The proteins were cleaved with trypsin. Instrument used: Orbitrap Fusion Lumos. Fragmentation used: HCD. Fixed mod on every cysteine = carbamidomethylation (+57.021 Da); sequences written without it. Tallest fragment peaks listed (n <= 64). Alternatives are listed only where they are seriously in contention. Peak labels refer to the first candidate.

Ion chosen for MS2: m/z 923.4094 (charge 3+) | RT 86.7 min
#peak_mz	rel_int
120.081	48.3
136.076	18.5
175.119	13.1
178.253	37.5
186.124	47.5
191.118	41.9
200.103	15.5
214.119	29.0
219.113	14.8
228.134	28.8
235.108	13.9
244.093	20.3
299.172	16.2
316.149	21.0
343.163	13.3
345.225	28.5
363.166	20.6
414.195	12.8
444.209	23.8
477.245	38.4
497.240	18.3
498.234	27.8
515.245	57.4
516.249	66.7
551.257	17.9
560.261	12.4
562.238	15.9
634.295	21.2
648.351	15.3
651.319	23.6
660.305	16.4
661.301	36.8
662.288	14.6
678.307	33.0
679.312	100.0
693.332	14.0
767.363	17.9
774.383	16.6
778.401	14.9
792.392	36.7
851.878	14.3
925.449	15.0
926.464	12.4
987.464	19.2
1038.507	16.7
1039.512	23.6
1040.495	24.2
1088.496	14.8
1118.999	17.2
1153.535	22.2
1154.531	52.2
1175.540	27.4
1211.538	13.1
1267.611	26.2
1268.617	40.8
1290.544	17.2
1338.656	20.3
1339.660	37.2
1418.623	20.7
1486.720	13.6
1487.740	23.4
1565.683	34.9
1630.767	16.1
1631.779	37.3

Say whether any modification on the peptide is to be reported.
Nope.

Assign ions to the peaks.
m/z 120.081: immonium F
m/z 136.076: immonium Y
m/z 175.119: y1+
m/z 191.118: a2+
m/z 219.113: b2+
m/z 228.134: internal-AGV
m/z 244.093: internal-DAG
m/z 316.149: internal-SDL
m/z 343.163: internal-DAGV
m/z 345.225: y3+
m/z 560.261: internal-FHFQ
m/z 693.332: y6-NH3+
m/z 767.363: y7+
m/z 851.878: y15++
m/z 987.464: y9+
m/z 1088.496: y10+
m/z 1175.540: y11+
m/z 1211.538: y22++
m/z 1290.544: y12+
m/z 1418.623: y13+
m/z 1565.683: y14+

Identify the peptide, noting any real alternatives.
#1 AFQDAGVTEFHFQDSTGYGYSDLGR 99%

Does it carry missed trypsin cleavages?
There are none.